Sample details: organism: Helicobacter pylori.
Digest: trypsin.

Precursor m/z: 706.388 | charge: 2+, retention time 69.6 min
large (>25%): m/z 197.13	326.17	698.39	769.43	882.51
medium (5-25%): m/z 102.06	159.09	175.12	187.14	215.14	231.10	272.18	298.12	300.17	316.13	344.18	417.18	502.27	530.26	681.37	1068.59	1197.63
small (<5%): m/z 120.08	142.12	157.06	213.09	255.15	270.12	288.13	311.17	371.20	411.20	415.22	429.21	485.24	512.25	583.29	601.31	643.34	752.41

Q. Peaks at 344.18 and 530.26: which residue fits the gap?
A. Gap: 186.08 | Match: tryptophan (W) | Residue mass: 186.08

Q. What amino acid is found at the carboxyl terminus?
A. R (arginine).

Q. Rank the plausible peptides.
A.
1. ITEWIAPGGVNVR - confident

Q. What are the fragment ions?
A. [(175.12, "y1+"), (698.39, "y7+"), (769.43, "y8+"), (882.51, "y9+"), (1068.59, "y10+"), (1197.63, "y11+"), (215.14, "b2+"), (344.18, "b3+"), (530.26, "b4+"), (643.34, "b5+"), (371.20, "y3-NH3+"), (681.37, "y7-NH3+"), (752.41, "y8-NH3+"), (197.13, "b2-H2O+"), (326.17, "b3-H2O+"), (512.25, "b4-H2O+"), (187.14, "a2+"), (502.27, "a4+"), (213.09, "TE-H2O internal"), (231.10, "TE internal"), (272.18, "WI-CO internal"), (288.13, "EW-CO internal"), (298.12, "EW-H2O internal"), (300.17, "WI internal"), (311.17, "PGGV internal"), (316.13, "EW internal"), (411.20, "EWI-H2O internal"), (417.18, "TEW internal"), (429.21, "EWI internal"), (102.06, "Imm-E"), (159.09, "Imm-W")]